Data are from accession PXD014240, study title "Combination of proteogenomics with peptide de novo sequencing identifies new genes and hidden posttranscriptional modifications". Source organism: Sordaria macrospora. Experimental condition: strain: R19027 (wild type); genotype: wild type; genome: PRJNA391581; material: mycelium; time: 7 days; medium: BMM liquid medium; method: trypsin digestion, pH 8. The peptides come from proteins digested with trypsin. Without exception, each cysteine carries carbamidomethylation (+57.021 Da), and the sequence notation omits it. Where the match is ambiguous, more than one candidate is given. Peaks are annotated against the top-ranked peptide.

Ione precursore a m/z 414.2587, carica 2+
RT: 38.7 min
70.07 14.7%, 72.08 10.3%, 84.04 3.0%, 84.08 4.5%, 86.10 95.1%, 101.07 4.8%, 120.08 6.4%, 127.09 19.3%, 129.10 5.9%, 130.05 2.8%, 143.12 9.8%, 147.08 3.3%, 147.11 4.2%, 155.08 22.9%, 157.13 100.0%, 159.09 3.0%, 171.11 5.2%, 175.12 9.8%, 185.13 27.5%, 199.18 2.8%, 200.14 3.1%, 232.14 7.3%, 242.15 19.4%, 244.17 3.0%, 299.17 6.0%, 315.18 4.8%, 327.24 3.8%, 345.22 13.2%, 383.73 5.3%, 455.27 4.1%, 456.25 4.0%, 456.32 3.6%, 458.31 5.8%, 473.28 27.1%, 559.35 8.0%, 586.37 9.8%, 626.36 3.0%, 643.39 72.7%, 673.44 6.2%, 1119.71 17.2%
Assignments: 175.12: y1, 232.14: y2, 345.22: y3, 473.28: y4, 586.37: y5, 643.39: y6, 185.13: b2, 242.15: b3, 455.27: y4-H2O, 456.25: y4-NH3, 626.36: y6-NH3, 157.13: a2, 143.12: internal-LG-CO, 171.11: internal-LG, 299.17: internal-GLQ, 84.04: imm Q-NH3, 86.10: imm L/I, 101.07: imm Q
Possible sequences: {"ALGLQLGR": "secure, 99%"}
Monoisotopic mass: 826.5025 Da; Mass error: +0.4 ppm; Share of listed intensity explained: 72%; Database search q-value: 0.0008; Protein's organism: Sordaria macrospora; Observed mass: 826.503 Da; Order not shown by the fragments: A1-L2